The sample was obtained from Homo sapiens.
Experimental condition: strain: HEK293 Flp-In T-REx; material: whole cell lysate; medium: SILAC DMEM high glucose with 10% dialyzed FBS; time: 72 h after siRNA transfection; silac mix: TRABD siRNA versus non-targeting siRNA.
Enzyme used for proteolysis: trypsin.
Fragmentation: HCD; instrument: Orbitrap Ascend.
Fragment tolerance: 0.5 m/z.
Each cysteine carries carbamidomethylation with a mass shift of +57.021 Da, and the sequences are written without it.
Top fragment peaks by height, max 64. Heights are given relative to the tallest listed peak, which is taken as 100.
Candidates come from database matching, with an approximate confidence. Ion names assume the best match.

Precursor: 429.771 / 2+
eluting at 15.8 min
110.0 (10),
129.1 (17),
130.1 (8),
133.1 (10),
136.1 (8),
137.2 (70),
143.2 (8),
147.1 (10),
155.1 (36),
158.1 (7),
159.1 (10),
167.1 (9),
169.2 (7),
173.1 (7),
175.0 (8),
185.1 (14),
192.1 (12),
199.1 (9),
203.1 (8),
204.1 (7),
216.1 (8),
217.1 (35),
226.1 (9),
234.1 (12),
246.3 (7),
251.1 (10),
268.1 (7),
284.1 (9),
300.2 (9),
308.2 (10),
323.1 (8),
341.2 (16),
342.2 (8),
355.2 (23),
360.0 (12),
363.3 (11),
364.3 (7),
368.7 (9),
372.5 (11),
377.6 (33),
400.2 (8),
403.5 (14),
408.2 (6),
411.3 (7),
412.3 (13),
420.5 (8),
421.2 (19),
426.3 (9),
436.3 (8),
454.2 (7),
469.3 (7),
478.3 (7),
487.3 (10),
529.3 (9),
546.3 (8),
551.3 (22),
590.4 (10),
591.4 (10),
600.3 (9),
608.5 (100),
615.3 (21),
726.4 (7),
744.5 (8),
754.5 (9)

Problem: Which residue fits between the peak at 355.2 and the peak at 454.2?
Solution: The residue mass of valine (V) is 99.1, which matches the gap of 99.0.

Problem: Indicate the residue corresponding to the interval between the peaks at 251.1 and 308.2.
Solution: A gap of 57.1 fits glycine (G), residue mass 57.0.

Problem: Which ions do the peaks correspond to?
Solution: y1 +K[Label:13C(6)15N(2)] (155.1), y2 +I (268.1), y3 +S (355.2), y4 +V (454.2), y5 +P (551.3), y6 +G (608.5), y7 +K[Label:13C(6)15N(2)] (744.5), b2 +NK[Label:13C(6)15N(2)] (251.1), b3 +G (308.2), y1-H2O (137.2), y4-H2O (436.3), y6-H2O (590.4), y7-H2O (726.4), b2-NH3 (234.1), b5-NH3 (487.3)

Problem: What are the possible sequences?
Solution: NK[Label:13C(6)15N(2)]GPVSIK[Label:13C(6)15N(2)]
Est. probability: 99%

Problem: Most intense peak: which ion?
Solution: m/z 608.5 is y6: the last 6 residues (GPVSIK), charge 1+.

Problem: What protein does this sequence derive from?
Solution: Splicing factor 3A subunit 1 (SF3A1, Q15459), residues 701 to 708.

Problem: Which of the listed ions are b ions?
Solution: b2 and b3.